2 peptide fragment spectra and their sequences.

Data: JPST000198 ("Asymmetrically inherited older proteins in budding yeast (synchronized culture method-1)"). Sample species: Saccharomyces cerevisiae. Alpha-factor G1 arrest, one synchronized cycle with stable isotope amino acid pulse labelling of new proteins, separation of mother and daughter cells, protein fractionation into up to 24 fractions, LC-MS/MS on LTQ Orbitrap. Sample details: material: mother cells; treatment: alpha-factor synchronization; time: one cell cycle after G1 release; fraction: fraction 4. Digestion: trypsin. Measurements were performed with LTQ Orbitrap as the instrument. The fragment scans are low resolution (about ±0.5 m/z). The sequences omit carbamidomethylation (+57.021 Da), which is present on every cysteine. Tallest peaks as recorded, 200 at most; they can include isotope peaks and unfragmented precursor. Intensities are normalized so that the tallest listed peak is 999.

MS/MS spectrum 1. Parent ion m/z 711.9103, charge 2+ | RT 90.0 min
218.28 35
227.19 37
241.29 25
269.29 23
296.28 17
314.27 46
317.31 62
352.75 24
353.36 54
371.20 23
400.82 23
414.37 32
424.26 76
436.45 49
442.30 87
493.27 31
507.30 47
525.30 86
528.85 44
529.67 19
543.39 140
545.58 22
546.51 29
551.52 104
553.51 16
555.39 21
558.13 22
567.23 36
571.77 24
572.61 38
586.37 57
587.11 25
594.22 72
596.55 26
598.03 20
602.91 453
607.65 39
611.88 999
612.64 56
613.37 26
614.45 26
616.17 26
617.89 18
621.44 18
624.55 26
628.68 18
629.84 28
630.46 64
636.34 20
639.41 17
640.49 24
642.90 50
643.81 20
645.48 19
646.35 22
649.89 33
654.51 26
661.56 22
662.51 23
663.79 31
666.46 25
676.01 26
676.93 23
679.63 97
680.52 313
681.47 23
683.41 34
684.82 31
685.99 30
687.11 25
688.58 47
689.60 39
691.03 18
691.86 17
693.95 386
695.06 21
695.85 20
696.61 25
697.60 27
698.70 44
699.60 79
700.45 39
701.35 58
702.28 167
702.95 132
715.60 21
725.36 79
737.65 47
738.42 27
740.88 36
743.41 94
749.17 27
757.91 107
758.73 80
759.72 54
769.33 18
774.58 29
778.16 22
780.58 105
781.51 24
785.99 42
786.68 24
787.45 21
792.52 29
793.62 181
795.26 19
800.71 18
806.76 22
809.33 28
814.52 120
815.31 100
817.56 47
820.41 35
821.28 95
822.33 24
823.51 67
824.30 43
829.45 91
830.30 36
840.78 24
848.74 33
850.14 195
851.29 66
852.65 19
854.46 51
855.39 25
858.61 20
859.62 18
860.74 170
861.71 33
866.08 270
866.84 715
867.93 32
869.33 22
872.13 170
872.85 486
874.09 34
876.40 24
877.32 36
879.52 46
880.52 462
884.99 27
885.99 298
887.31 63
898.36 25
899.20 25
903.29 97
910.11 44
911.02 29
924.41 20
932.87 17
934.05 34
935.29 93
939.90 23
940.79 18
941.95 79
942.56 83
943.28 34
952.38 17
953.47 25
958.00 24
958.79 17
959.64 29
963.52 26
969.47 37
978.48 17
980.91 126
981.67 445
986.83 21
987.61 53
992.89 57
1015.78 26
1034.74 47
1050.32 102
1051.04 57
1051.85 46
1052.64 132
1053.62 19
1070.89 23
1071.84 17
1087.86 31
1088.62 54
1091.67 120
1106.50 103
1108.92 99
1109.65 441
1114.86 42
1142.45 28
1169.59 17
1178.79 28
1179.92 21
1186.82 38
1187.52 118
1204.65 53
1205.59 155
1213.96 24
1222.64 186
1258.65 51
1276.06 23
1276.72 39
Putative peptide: SIIGATSIEDLVAK(+6)
P(correct): 99%
Protein: 6-phosphogluconate dehydrogenase, decarboxylating 2 (GND2, P53319) | Protein positions: 53-66
Annotated peaks:
  314.27 b3
  353.36 b4-18
  371.20 b4
  414.37 a5
  436.45 y4
  442.30 b5
  525.30 b6-18
  543.39 b6
  551.52 y5
  602.91 y12-18^2
  611.88 y12^2
  630.46 b7
  680.52 y6
  681.47 y6 iso1
  702.95 precursor-18^2
  743.41 b8
  793.62 y7
  880.52 y8
  981.67 y9
  987.61 b10
  1052.64 y10
  1053.62 y10 iso1
  1091.67 y11-18
  1109.65 y11
  1222.64 y12

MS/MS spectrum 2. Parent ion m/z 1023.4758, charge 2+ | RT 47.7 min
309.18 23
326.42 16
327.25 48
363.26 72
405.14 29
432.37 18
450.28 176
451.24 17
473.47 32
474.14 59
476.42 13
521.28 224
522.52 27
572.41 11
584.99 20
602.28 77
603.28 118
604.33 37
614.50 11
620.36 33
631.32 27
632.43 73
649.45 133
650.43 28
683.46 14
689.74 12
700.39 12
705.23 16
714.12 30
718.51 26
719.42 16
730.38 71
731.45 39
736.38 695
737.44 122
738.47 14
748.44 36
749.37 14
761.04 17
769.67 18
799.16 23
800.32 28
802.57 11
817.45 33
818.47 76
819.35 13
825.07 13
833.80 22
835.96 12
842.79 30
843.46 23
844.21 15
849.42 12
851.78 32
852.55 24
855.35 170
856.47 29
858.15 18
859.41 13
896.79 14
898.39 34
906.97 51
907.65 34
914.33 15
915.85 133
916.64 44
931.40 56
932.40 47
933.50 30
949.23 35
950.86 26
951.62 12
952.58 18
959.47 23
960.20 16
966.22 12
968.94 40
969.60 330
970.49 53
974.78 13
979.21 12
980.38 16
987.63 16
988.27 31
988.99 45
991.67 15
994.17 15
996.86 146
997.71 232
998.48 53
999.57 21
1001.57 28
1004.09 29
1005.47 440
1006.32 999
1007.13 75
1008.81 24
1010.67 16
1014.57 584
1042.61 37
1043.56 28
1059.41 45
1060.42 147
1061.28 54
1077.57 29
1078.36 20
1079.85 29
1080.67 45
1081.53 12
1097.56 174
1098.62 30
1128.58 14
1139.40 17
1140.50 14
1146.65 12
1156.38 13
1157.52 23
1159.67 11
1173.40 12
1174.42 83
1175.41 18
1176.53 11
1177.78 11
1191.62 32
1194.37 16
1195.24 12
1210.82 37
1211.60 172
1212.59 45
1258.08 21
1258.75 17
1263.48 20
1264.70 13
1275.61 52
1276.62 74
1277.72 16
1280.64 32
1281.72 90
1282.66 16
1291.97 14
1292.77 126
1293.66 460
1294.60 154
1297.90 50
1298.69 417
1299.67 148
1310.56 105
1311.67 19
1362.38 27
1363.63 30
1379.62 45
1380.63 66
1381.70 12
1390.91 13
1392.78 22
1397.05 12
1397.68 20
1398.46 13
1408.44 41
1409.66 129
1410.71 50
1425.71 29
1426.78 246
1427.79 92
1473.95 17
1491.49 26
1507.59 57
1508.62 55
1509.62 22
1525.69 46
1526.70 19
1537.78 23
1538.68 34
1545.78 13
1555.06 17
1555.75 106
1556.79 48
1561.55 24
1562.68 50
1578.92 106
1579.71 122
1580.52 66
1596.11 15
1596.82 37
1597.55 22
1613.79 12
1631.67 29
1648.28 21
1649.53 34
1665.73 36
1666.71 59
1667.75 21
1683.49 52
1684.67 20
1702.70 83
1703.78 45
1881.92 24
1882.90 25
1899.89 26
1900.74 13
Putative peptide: QSQFEQSNQNLSQASSEK(+6)
P(correct): 99%
Protein: Cytochrome c oxidase assembly protein COX20, mitochondrial (COX20, Q04935) | Protein positions: 182-199
Annotated peaks:
  327.25 b3-17
  474.14 b4-17
  602.28 b5-18
  603.28 b5-17
  604.33 b5-17 iso1
  620.36 b5
  730.38 b6-18
  748.44 b6
  749.37 b6 iso1
  817.45 b7-18
  855.35 y8
  856.47 y8 iso1
  915.85 y16^2
  931.40 b8-18
  969.60 y9
  970.49 y9 iso1
  1014.57 precursor-18^2
  1059.41 b9-18
  1060.42 b9-17
  1061.28 b9-17 iso1
  1077.57 b9
  1097.56 y10
  1098.62 y10 iso1
  1174.42 b10-17
  1175.41 b10-17 iso1
  1191.62 b10
  1211.60 y11
  1212.59 y11 iso1
  1276.62 a11
  1280.64 y12-18
  1281.72 y12-17
  1282.66 y12-17 iso1
  1298.69 y12
  1299.67 y12 iso1
  1363.63 a12
  1409.66 y13-17
  1410.71 y13-17 iso1
  1426.78 y13
  1427.79 y13 iso1
  1537.78 y14-18
  1555.75 y14
  1556.79 y14 iso1
  1702.70 y15
  1703.78 y15 iso1
  1899.89 y17-18
  1900.74 y17-18 iso1